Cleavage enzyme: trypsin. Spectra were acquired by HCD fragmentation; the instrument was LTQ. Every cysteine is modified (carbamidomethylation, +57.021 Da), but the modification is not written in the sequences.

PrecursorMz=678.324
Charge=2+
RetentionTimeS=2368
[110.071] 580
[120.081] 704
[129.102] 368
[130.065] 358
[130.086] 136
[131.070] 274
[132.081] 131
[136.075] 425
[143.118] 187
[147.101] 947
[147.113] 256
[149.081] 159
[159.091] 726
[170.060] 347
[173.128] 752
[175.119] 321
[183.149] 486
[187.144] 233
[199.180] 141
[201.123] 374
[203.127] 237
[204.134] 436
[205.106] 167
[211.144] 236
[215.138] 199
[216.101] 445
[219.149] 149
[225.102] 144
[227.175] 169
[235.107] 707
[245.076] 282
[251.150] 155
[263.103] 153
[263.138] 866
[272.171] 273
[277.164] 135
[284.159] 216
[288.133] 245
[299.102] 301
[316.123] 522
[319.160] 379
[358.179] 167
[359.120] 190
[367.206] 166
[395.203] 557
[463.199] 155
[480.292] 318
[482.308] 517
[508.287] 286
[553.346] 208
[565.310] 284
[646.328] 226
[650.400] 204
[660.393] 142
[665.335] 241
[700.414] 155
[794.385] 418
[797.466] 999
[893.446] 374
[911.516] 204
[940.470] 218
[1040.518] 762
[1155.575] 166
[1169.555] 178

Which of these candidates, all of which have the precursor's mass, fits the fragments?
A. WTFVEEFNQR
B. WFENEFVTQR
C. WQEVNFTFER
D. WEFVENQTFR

Choice D, WEFVENQTFR.

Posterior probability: 0.99
Assignments: y(1) at 175.119 | y(5) at 665.335 | y(6) at 794.385 | y(7) at 893.446 | y(8) at 1040.518 | y(9) at 1169.555 | b(2) at 316.123 | b(3) at 463.199 | a(2) at 288.133 | imm(F) at 120.081 | imm(W) at 159.091